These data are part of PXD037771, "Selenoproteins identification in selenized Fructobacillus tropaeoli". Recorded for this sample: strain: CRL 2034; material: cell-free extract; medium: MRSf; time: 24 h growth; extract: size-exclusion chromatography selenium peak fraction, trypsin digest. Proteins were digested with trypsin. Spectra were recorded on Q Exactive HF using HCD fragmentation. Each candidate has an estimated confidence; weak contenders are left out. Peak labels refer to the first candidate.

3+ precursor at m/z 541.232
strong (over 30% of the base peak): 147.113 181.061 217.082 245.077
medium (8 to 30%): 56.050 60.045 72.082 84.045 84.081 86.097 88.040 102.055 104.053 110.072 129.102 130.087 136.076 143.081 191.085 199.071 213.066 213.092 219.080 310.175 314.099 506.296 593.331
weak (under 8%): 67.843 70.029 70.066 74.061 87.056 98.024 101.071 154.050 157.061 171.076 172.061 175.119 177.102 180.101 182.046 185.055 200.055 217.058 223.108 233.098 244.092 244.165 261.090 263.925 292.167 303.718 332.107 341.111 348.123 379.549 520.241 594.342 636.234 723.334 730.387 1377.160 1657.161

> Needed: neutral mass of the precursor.
Subtract 1.00728 from the m/z and multiply the result by 3: 1620.674 Da.

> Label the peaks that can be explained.
147.113 -> y(1) | 74.061 -> y(1)(2+) | 310.175 -> y(2) | 506.296 -> y(4) | 593.331 -> y(5) | 730.387 -> y(6) | 245.077 -> b(2) | 332.107 -> b(3) | 129.102 -> y(1)-18 | 130.087 -> y(1)-17 | 292.167 -> y(2)-18 | 314.099 -> b(3)-18 | 88.040 -> a(1) | 217.082 -> a(2) | 191.085 -> int SM-28 | 219.080 -> int SM | 244.092 -> int EN | 261.090 -> int ME | 348.123 -> int ESM | 60.045 -> imm(S) | 70.066 -> imm(P) | 72.082 -> imm(V) | 84.045 -> imm(E-18) | 84.081 -> imm(K-17) | 87.056 -> imm(N) | 102.055 -> imm(E) | 104.053 -> imm(M) | 110.072 -> imm(H) | 136.076 -> imm(Y)

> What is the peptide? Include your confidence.
DESMENDAHSPVYK
Confidence: confident, 99%

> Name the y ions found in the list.
y1, y2, y4, y5 and y6.

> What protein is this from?
Probable membrane transporter protein (R53137_KAKDMLNK_00283, A0ABM9MP84), residues 136 to 149 (not unique: other genes encoding it, 1).

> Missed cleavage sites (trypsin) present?
Zero missed sites.